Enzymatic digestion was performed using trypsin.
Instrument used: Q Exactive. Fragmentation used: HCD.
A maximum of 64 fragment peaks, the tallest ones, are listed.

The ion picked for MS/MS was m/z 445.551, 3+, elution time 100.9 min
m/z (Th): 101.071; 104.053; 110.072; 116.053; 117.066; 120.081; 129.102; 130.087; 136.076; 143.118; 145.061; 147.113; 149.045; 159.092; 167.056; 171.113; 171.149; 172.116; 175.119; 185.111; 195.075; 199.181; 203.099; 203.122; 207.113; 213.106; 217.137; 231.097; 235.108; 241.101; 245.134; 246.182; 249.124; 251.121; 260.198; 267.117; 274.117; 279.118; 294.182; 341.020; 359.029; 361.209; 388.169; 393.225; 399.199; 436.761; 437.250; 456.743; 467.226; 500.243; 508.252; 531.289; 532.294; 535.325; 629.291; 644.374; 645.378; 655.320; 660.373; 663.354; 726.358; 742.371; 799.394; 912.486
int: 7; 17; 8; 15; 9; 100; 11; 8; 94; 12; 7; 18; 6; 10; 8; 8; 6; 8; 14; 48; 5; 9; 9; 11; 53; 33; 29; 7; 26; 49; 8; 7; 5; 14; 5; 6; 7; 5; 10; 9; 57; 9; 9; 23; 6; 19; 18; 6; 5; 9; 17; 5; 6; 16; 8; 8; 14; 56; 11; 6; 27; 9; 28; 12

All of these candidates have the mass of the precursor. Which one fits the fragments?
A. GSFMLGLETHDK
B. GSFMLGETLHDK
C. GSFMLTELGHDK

A. Matching b and y ions: 9 for A, 7 for B and 6 for C.

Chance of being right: 99%
Annotation: immonium M (104.053), immonium H (110.072), a2 (117.066), immonium F (120.081), y1-H2O (129.102), y1-NH3 (130.087), b2 (145.061), y1 (147.113), b3-H2O (274.117), y3 (399.199), y8^2 (456.743), y4 (500.243), y5 (629.291), y6 (742.371), y7 (799.394), y8 (912.486)